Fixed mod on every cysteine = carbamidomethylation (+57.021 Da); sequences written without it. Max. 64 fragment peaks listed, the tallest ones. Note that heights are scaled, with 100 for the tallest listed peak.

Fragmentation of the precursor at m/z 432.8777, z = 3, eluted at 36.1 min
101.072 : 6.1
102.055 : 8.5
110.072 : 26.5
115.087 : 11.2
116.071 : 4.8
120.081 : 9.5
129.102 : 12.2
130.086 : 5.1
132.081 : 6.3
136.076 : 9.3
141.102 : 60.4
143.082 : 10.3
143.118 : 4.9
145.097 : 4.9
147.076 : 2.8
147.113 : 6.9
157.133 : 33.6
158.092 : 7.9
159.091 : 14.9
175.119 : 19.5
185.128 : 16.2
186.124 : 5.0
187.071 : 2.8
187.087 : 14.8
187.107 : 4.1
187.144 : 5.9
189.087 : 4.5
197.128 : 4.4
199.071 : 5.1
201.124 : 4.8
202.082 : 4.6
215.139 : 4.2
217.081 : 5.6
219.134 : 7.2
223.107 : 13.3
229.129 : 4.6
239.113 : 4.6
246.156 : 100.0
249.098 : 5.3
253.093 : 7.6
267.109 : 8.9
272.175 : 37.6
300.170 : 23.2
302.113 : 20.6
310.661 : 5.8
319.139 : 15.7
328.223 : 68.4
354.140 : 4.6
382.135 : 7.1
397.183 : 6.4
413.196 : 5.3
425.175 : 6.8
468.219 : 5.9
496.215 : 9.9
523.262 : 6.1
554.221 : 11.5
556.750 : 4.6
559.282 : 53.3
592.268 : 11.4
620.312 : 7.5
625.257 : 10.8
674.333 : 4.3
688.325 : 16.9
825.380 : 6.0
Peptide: IAATDHEPTDAR (almost certain)
Formula: C53H85N17O21
Precursor error: +0.5 ppm
Explained intensity: 41%
Bond coverage: 7 of 11
Organism: Danio rerio
Residues the ladder does not order: A3-D5, P8-D10
Annotated peaks:
  246.16 y2
  559.28 y5
  157.13 a2
  110.07 immonium H
  175.12 y1
  688.33 y6
  185.13 b2
  223.11 y4-NH3 2+
  592.27 y11 2+
  102.06 immonium E
  158.09 y1-NH3
  382.14 int(DHE)
  425.18 int(ATDH)
  825.38 y7
  413.20 y7 2+
  229.13 y2-NH3
  556.75 y10 2+
  354.14 int(TDH)

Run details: Biological source: Danio rerio. Proteomics of 6 day old zebrafish larvae comparing a stable C9orf72 knockdown line (C9-miR, synthetic miRNA) with wild-type siblings. The study asks how reduced C9orf72 function alters the larval proteome in an ALS/FTD model. Recorded for this sample: material: whole larvae; time: 6 days post fertilization. Digestion: trypsin. Source instrument: Q Exactive.